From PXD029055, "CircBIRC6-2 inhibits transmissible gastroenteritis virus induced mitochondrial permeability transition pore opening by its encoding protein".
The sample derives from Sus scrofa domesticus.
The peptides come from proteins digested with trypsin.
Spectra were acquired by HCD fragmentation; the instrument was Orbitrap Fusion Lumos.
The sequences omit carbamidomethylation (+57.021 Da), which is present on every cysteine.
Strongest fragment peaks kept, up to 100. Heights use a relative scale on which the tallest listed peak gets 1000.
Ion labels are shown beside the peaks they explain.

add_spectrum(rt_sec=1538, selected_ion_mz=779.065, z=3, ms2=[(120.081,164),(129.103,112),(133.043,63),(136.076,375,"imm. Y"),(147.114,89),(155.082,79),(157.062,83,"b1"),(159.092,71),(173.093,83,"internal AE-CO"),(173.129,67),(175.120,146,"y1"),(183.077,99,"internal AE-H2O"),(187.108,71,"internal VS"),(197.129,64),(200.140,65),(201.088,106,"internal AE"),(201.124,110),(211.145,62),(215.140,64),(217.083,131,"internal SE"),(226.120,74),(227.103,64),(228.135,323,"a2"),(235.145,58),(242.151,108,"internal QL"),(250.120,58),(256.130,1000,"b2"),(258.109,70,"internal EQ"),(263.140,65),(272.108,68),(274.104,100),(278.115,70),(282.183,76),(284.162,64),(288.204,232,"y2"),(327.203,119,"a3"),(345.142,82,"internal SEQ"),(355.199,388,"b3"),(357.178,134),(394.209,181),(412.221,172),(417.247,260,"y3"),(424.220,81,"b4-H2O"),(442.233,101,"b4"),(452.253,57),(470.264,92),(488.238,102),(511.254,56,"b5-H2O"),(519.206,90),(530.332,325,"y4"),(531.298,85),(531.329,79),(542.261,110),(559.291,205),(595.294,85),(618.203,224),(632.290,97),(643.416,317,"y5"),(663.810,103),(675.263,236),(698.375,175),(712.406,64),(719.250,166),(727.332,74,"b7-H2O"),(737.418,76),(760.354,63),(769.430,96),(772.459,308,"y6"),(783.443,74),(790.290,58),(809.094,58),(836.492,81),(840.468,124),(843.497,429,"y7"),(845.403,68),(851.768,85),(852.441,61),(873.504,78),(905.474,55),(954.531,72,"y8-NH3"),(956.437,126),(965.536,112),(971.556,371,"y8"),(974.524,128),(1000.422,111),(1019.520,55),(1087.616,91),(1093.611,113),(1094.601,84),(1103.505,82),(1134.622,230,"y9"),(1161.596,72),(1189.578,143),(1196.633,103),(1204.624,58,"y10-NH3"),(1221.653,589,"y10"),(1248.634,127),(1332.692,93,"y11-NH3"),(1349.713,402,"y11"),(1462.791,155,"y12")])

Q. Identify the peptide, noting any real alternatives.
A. (+27.99)-QVVSSSEQLQSYQAEIIELR
Probability: 90%
Other contenders: none

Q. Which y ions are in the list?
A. y1, y2, y3, y4, y5, y6, y7, y8, y9, y10, y11 and y12.

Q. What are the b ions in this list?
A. b1, b2, b3 and b4.

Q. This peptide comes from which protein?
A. Keratin 31 (KRT31, A0A287ART4), residues 273 to 292 (shared; other genes: 6).

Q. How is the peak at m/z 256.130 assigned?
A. m/z: 256.130 | Ion: b2 | Description: the first 2 residues (QV), charge 1+